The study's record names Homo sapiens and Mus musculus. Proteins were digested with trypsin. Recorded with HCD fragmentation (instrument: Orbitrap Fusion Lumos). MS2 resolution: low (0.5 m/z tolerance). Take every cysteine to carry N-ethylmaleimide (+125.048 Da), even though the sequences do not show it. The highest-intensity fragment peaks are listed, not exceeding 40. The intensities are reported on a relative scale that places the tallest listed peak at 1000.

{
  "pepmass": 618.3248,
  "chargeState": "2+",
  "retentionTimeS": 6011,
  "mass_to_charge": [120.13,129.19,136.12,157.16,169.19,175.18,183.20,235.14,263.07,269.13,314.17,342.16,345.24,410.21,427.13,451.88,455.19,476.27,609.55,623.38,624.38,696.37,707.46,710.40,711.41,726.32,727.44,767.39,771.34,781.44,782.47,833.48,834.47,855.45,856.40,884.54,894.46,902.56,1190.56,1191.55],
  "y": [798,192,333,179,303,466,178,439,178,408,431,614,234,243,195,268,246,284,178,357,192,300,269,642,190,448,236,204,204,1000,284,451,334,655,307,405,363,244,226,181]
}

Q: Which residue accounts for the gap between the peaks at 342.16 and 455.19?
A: The match is leucine or isoleucine (L/I): gap 113.03, residue mass 113.08.

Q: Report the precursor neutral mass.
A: The m/z less the proton mass (1.00728), all multiplied by 2, is 1234.635 Da.

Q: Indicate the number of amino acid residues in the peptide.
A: It contains 10 residues.

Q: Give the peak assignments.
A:
136.12 → immonium Y
157.16 → y_1-H2O
175.18 → y_1
314.17 → a_2
342.16 → b_2
427.13 → a_3
455.19 → b_3
609.55 → precursor-H2O++
623.38 → y_5
624.38 → y_5 M+1
696.37 → b_6-H2O
710.40 → y_6
711.41 → y_6 M+1
781.44 → y_7
782.47 → y_7 M+1
894.46 → y_8

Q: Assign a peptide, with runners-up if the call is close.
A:
1) CLLASTYLAR (firm)

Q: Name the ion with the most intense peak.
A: m/z 781.44 corresponds to y_7, i.e. the last 7 residues (ASTYLAR), charge 1+.

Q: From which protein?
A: Ubiquitin carboxyl-terminal hydrolase 24 (USP24, Q9UPU5, Homo sapiens), residues 153 to 162; it is shared, with other genes numbering 1.

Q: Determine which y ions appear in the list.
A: y1, y5, y6, y7 and y8.

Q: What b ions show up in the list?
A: b2 and b3.